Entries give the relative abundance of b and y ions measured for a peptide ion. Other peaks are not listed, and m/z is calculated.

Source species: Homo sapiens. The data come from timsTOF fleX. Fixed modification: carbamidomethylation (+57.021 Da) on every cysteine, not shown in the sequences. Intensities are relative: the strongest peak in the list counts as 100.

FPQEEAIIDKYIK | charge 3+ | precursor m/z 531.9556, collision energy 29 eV
724.38 42% <b12++>
815.39 60% <b7+>
892.55 63% <y7+>
928.48 100% <b8+>
963.59 95% <y8+>
1092.63 18% <y9+>

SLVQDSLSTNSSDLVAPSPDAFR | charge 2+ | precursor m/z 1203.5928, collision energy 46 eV
860.43 100% <y8+>
931.47 100% <b9+>
959.49 61% <y9+>
1045.52 100% <b10+>
1072.58 100% <y10+>
1132.55 76% <b11+>

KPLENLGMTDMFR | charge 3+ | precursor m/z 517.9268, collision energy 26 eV
568.25 62% <y4+>
857.36 100% <y7+>
883.47 27% <b8+>
970.45 27% <y8+>
984.52 52% <b9+>
1230.59 65% <b11+>

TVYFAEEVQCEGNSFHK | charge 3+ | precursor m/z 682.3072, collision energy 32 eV
603.27 54% <y10++>
818.38 66% <y7+>
841.37 83% <y14++>
922.90 79% <y15++>
939.45 36% <b8+>
949.90 64% <b16++>
972.43 100% <y16++>
978.41 70% <y8+>
1106.47 14% <y9+>

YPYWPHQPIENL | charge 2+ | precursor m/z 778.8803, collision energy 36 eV
610.27 54% <b4+>
844.38 8% <b6+>
850.44 27% <y7+>
947.49 100% <y8+>
972.44 85% <b7+>
1069.49 20% <b8+>
1133.57 44% <y9+>

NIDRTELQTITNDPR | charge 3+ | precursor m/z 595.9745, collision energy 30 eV
729.35 95% <b6+>
816.42 36% <y7+>
842.44 71% <b7+>
944.48 38% <y8+>
970.50 100% <b8+>
1071.54 71% <b9+>
1287.65 83% <y11+>